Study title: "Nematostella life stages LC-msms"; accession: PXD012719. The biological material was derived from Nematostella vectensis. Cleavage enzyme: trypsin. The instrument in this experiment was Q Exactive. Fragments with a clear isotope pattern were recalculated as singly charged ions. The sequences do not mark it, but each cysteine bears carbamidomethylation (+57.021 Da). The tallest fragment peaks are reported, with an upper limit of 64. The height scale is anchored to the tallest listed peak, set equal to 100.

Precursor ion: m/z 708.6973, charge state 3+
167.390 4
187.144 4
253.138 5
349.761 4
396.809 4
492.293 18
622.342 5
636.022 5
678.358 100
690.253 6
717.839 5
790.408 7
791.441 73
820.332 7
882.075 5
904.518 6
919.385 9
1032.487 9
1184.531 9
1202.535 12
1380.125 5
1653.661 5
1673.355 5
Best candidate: EDFQHYVLSTILGEFLGR (prob. 90%)
Error: +0.6 ppm; Intensity explained: 75%; Backbone bonds with an ion: 7 of 17; Precursor neutral mass: 2123.070 Da; Stretches of unproven order: E1-Y6, S9-T10, G13-E14, F15-R18
Identified fragments:
678.358	y6
791.441	y7
492.293	y4
1202.535	b10-H2O
1032.487	b8
919.385	b7
820.332	b6
904.518	y8